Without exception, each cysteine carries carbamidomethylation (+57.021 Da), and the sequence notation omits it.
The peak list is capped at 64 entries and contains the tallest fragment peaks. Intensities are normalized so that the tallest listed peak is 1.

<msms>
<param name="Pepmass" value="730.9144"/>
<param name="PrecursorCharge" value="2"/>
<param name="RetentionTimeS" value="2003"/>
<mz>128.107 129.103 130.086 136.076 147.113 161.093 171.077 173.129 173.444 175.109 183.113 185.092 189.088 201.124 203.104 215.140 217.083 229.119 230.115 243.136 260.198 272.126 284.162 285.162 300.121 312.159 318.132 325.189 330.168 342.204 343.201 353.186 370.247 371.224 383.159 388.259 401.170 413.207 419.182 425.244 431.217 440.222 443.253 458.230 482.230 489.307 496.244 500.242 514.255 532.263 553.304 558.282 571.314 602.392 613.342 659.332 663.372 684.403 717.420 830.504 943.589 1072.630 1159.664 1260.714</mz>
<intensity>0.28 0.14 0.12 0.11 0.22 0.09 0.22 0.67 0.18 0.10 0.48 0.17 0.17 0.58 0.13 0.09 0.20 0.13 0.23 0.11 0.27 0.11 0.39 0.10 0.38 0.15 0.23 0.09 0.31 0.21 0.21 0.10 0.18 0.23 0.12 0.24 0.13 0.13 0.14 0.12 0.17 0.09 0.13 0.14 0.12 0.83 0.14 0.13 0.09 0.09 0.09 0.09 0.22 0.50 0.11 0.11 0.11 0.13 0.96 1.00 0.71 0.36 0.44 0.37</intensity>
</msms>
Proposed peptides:
  VTTSELLDITQLK | 0.99
Monoisotopic mass: 1459.8134 Da; Mass error: +0.6 ppm; Explained intensity: 81%; Backbone bonds with an ion: 11 of 12; Taxon: Fusobacterium nucleatum; Precursor neutral mass: 1459.814 Da
Identified fragments: y1-H2O (129.103) | y1-NH3 (130.086) | y1 (147.113) | internal TS-CO (161.093) | internal TS-H2O (171.077) | a2 (173.129) | internal TT-CO (175.109) | b2-H2O (183.113) | internal TT-H2O (185.092) | internal TS (189.088) | b2 (201.124) | internal TT (203.104) | internal IT (215.140) | internal SE (217.083) | internal LD (229.119) | internal TQ (230.115) | internal EL (243.136) | y2 (260.198) | b3-H2O (284.162) | internal TSE-H2O (300.121) | internal SEL-H2O (312.159) | internal TSE (318.132) | internal ITQ-H2O (325.189) | internal SEL (330.168) | internal LLD (342.204) | internal ITQ (343.201) | y3-H2O (370.247) | y3 (388.259) | internal TTSE (419.182) | internal TSEL (431.217) | internal SELL (443.253) | internal DITQ (458.230) | y4 (489.307) | b5-H2O (500.242) | y5 (602.392) | y6 (717.420) | y7 (830.504) | y8 (943.589) | y9 (1072.630) | y10 (1159.664) | y11 (1260.714)

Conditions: The sample analysed here came from Fusobacterium nucleatum subsp. nucleatum ATCC 23726. The study maps the RNA landscape of Fusobacterium nucleatum and tests the regulatory sRNA FoxI by proteomics. Total protein or outer membrane fractions were analysed from bacteria carrying an empty vector, a FoxI overexpression plasmid, or a plasmid expressing the mutant FoxI-3C, with a gel region of interest analysed. Sample conditions: strain: ATCC 23726. Cleaved with trypsin. Measured on Orbitrap Fusion (HCD).